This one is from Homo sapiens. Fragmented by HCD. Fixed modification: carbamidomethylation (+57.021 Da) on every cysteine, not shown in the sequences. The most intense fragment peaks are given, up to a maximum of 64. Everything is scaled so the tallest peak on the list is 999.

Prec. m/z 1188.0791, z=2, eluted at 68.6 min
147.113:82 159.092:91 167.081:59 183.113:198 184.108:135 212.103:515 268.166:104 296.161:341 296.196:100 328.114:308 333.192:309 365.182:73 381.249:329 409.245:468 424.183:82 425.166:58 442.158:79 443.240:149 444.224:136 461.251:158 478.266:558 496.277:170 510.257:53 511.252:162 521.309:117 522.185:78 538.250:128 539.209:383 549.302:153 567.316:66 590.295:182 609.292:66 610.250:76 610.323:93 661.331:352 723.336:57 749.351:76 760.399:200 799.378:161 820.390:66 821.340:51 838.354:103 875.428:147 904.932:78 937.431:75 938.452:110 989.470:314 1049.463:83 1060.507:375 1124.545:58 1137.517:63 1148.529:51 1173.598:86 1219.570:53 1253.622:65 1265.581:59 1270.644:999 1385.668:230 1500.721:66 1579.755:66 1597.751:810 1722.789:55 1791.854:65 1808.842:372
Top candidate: [-17.0265]-QALLSAPNPDDPLANDVAEQWK
Confidence: 99%
Alternatives: none
Precursor error: -0.2 ppm
Protein: Ubiquitin-conjugating enzyme E2 N (UBE2N, P61088)
Protein's organism: Homo sapiens
Observed mass: 2374.144 Da
Marked peaks:
mz,ion
1270.644,y11
1597.751,y14
478.266,b5-H2O
212.103,int(PN)
409.245,b4
539.209,int(PNPDD)
1060.507,y9
1808.842,y16
661.331,y5
296.161,b3
381.249,a4
989.470,y8
333.192,y2
328.114,int(PDD)
1385.668,y12
760.399,y6
590.295,y4
496.277,b5
511.252,int(PLAND)
799.378,y14^2
461.251,y3
549.302,b6-H2O
443.240,y3-H2O
875.428,y7
444.224,y3-NH3
184.108,int(PN-CO)
538.250,int(PDDPL)
268.166,a3
610.323,int(PLANDV)
159.092,imm(W)
1173.598,y10
424.183,int(PNPD)
147.113,y1
442.158,int(NPDD)
904.932,y16^2
609.292,int(PDDPLA)
567.316,b6
1500.721,b15
1253.622,y11-NH3
425.166,int(PDDP)